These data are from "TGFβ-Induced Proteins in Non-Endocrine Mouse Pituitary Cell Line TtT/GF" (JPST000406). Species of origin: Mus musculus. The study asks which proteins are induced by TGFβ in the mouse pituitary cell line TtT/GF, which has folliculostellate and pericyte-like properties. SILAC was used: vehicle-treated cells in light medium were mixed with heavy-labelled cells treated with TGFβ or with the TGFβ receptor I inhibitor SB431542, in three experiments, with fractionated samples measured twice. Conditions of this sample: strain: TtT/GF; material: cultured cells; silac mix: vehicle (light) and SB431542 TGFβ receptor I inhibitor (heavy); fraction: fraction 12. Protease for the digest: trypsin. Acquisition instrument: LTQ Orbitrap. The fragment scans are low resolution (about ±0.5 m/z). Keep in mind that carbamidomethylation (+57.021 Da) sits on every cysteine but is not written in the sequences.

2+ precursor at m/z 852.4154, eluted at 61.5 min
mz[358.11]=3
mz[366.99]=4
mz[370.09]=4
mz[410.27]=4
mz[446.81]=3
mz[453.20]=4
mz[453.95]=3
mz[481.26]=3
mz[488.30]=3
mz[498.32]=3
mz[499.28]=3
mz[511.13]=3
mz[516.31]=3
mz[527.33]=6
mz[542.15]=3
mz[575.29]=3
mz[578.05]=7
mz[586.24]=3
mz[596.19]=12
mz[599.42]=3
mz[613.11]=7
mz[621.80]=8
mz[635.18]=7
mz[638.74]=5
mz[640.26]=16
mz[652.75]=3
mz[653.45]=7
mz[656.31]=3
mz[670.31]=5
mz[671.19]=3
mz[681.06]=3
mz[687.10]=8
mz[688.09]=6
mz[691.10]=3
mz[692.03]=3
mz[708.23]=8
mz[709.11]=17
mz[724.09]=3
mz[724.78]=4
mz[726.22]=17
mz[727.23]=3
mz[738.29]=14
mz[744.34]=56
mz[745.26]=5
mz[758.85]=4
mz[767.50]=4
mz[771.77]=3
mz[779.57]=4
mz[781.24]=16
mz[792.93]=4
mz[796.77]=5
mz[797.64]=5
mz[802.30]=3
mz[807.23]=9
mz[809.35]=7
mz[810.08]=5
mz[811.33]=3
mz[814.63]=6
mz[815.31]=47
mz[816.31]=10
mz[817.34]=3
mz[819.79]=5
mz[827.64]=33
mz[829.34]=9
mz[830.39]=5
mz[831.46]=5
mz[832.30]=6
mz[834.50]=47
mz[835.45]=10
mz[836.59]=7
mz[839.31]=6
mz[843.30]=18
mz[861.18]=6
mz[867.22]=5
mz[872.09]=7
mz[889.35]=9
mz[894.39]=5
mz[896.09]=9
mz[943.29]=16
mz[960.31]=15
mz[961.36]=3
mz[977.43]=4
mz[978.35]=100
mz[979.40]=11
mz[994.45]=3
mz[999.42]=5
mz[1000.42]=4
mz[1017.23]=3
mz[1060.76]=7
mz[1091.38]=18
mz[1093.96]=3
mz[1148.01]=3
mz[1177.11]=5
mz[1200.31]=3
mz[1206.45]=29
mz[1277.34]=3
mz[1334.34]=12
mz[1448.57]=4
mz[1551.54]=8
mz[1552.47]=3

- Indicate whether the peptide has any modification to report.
  Yes. Modification(s): a heavy SILAC label on K16.

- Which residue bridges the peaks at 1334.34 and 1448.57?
  The spacing comes out at 114.23. That corresponds to asparagine (N), residue mass 114.04.

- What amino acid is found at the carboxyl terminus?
  The residue is lysine (K).

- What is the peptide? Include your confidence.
  * AALNGADIYAGCCTLK(+6.02) (confident)

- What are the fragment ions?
  b4 at 370.09, b7-NH3 at 596.19, b7 at 613.11, b8-H2O at 708.23, b8 at 726.22, y6 at 744.34, y6 isotope at 745.26, y14++ at 781.24, y7 at 815.31, y7 isotope at 816.31, precursor-H2O++ at 843.30, b9 at 889.35, b10-NH3 at 943.29, b10 at 960.31, y8 at 978.35, y8 isotope at 979.40, b11-H2O at 999.42, y9 at 1091.38, y10 at 1206.45, y12 at 1334.34, y13 at 1448.57, b15 at 1551.54, b15 isotope at 1552.47

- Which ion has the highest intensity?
  m/z 978.35 is assigned as y8, that is, the last 8 residues (YAGCCTLK), charge 1+.